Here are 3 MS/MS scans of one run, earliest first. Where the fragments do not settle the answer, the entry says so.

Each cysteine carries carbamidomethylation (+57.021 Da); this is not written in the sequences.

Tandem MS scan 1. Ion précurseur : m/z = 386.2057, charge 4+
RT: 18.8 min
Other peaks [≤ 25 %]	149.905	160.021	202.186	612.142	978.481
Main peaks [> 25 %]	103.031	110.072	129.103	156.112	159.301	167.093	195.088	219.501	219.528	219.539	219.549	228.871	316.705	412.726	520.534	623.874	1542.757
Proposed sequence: no confident match

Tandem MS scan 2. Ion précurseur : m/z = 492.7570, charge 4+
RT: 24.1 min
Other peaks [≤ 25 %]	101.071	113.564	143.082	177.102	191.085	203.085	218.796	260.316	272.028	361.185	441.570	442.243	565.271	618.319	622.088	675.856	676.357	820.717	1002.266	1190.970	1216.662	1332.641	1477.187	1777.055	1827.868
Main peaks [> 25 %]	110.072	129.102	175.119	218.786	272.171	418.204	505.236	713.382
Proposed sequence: no peptide assigned

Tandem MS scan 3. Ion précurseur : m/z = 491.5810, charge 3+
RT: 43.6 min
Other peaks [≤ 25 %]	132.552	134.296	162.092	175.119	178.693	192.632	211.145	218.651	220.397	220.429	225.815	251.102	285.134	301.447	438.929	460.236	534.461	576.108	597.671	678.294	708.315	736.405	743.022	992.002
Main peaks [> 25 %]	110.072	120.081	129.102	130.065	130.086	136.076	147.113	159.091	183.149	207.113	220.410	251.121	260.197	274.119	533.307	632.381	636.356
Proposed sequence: not identified

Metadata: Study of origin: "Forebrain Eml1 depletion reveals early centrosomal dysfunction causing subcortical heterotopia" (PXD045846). Sample: Mus musculus. The study maps the proximity interactome of EML1, a gene linked to subcortical heterotopia, and how it changes with the heterotopia-associated T243A mutation. Neuro2A cells expressing BioID-tagged wild-type EML1 or EML1 T243A, or untransfected control cells, were labelled with biotin, and biotinylated proteins were enriched on streptavidin and identified by LC-MS/MS in three independent sets. Conditions of this sample: strain: Neuro2A; material: cells; genotype: BioID-EML1 wild type; treatment: biotin; dose: 0.05 mM; extract: streptavidin pull-down of biotinylated proteins. The digest was prepared with trypsin. Setup: Q Exactive, HCD.